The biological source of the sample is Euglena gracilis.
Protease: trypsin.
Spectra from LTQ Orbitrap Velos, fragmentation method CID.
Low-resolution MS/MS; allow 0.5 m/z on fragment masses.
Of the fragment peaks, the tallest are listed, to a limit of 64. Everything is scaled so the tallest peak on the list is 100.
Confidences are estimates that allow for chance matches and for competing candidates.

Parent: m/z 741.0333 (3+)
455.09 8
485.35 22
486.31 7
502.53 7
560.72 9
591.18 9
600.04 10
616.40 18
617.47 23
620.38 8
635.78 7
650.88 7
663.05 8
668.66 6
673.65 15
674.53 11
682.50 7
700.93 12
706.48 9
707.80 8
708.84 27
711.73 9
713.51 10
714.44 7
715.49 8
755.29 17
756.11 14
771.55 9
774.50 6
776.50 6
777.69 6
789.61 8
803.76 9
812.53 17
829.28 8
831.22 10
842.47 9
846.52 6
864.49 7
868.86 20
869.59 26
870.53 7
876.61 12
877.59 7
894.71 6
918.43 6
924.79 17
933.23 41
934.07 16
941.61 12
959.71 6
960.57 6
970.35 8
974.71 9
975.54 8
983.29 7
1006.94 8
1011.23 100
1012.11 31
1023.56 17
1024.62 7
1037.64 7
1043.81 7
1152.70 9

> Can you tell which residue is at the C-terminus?
Lysine [K].

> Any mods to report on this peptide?
Yes, the peptide has oxidation on M12.

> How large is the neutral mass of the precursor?
2220.078 Da; that is (m/z − 1.00728) times 3.

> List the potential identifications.
- HADNKIDFQEFM(ox)IMPIGAK - 0.90
- HADNKIDFQEFMIM(ox)PIGAK - 0.05

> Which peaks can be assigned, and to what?
485.35 = y5; 616.40 = y6; 876.61 = y8; 1023.56 = y9; 1152.70 = y10; 941.61 = b8; 600.04 = b10^2+; 673.65 = b11^2+; 803.76 = b13^2+; 868.86 = b14^2+; 776.50 = b7-H2O; 486.31 = y5 isotope; 877.59 = y8 isotope; 1024.62 = y9 isotope

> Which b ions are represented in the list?
b8, b10, b11, b13 and b14.

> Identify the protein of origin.
phosphopyruvate hydratase (eno29, Q9LEK6), residues 212 to 230.

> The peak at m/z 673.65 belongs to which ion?
Identity of m/z 673.65: b11^2+ - the first 11 residues (HADNKIDFQEF), charge 2+.

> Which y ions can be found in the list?
y5, y6, y8, y9 and y10.